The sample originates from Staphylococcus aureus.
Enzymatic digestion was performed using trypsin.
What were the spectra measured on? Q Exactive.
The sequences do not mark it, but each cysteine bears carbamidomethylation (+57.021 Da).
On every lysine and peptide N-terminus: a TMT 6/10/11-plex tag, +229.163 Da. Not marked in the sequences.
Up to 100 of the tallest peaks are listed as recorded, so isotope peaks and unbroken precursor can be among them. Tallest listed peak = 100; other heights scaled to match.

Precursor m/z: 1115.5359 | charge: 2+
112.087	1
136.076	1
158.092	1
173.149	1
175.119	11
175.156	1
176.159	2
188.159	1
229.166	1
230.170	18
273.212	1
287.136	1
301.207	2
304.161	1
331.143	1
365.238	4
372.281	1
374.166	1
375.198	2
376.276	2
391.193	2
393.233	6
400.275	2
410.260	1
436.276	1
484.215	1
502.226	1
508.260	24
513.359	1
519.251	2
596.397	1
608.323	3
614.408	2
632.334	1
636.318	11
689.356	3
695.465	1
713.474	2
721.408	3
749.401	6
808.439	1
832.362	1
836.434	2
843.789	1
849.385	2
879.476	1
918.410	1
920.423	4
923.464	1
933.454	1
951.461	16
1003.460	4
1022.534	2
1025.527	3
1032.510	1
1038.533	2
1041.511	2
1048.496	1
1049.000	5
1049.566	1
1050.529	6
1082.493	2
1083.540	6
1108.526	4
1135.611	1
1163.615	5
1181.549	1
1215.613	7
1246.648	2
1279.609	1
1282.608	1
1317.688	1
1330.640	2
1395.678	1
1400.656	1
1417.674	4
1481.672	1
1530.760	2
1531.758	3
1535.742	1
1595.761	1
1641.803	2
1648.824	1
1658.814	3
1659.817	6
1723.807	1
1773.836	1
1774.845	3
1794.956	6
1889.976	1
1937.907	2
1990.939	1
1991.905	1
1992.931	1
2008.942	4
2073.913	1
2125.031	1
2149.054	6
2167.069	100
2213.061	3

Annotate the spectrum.
112.087 = imm R-17, 136.076 = imm Y, 158.092 = y(1)-17, 175.119 = y(1), 230.170 = intact tag, 287.136 = y(2)-17, 304.161 = y(2), 331.143 = internal CGI, 365.238 = a(1), 374.166 = y(3)-17, 391.193 = y(3), 393.233 = b(1), 502.226 = y(4)-17, 508.260 = b(2), 519.251 = y(4), 608.323 = a(3), 632.334 = y(5), 636.318 = b(3), 689.356 = y(6), 721.408 = a(4), 749.401 = b(4), 808.439 = a(5), 832.362 = y(7)-17, 836.434 = b(5), 849.385 = y(7), 920.423 = y(8), 923.464 = a(6), 933.454 = b(6)-18, 951.461 = b(6), 1003.460 = y(9)-64, 1022.534 = a(7), 1032.510 = b(7)-18, 1050.529 = b(7), 1083.540 = precursor-64^2+, 1135.611 = a(8), 1163.615 = b(8), 1215.613 = y(11)-64, 1246.648 = b(9)-64, 1279.609 = y(11), 1317.688 = b(10)-64, 1330.640 = y(12)-64, 1417.674 = y(13)-64, 1481.672 = y(13), 1530.760 = y(14)-64, 1658.814 = y(15)-64, 1773.836 = y(16)-64

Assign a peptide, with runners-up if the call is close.
YDQLSDVLM(ox)ACGIQSER
Match confidence: very high, 99%

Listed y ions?
y1, y2, y3, y4, y5, y6, y7, y8, y11 and y13.

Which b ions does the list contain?
b1, b2, b3, b4, b5, b6, b7 and b8.

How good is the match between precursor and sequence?
The calculated m/z comes out at 1115.5377, for an error of -1.6 ppm.

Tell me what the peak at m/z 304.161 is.
The ion at m/z 304.161 is y(2), corresponding to the last 2 residues (ER), charge 1+.